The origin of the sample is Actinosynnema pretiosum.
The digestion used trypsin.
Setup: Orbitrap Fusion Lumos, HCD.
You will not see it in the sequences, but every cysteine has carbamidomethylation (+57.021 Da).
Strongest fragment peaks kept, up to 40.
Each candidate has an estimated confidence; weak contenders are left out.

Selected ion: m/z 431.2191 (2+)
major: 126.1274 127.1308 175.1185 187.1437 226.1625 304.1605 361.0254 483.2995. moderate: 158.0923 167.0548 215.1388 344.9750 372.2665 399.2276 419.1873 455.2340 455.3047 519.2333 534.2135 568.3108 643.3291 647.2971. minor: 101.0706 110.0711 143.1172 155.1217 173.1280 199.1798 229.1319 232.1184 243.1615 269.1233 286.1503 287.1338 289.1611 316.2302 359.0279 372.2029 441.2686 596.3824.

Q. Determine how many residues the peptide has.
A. Length: 7 residues.

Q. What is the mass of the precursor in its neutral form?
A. 860.424 Da, from (m/z − 1.00728) × 2.

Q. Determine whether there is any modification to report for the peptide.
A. No, none.

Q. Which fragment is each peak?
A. y1+ at 175.12, y2+ at 304.16, y3+ at 419.19, y4+ at 534.21, y5+ at 647.30, b2+ at 215.14, y1-NH3+ at 158.09, y2-H2O+ at 286.15, y2-NH3+ at 287.13, a2+ at 187.14

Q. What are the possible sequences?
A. TLIDDER, 99%

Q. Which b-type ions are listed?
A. b2.

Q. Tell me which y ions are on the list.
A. y1, y2, y3, y4 and y5.

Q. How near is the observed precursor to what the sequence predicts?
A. By calculation the m/z is 431.2193, which means an error of -0.4 ppm.

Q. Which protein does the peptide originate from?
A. O-methyltransferase family 2 (KCV87_04075, A0A1U9Y7P9), residues 2 to 8.